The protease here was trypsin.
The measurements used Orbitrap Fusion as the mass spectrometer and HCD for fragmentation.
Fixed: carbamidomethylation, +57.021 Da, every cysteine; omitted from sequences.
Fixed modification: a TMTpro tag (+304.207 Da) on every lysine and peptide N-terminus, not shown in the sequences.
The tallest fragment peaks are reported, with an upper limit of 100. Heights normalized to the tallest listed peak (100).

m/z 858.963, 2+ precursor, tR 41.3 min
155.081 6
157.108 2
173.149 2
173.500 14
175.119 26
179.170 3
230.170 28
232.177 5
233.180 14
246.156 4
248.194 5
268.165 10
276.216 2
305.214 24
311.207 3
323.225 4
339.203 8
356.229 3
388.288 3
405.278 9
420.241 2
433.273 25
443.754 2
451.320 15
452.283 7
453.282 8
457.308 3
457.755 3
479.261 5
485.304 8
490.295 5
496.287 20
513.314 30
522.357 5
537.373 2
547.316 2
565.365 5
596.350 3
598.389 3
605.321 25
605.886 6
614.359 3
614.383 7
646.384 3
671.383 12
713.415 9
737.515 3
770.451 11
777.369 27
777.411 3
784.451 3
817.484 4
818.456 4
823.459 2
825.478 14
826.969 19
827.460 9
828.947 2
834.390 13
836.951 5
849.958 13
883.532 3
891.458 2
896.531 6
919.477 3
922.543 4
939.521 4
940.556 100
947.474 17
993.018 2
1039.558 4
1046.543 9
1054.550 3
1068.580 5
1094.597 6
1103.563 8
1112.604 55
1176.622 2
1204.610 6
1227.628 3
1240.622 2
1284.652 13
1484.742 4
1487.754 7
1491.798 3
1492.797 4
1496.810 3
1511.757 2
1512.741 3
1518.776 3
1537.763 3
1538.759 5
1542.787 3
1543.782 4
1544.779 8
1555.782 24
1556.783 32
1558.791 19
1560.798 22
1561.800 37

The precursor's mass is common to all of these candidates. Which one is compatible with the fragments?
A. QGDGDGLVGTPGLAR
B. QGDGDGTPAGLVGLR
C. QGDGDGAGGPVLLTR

A. Ion matches (b and y): 20 for A, 12 for B and 12 for C.

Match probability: 99%
Assignments: 175.119 is y1, 246.156 is y2, 513.314 is y5, 614.359 is y6, 671.383 is y7, 770.451 is y8, 883.532 is y9, 940.556 is y10, 1112.604 is y12, 1227.628 is y13, 1284.652 is y14, 433.273 is b1, 490.295 is b2, 605.321 is b3, 777.369 is b5, 834.390 is b6, 947.474 is b7, 1046.543 is b8, 1103.563 is b9, 1204.610 is b10, 157.108 is y1-H2O, 496.287 is y5-NH3, 596.350 is y6-H2O, 922.543 is y10-H2O, 1094.597 is y12-H2O, 405.278 is a1, 919.477 is a7, 1176.622 is a10, 849.958 is p-H2O²⁺, 155.081 is int(PG), 268.165 is int(PGL), 339.203 is int(PGLA), 305.214 is tag ion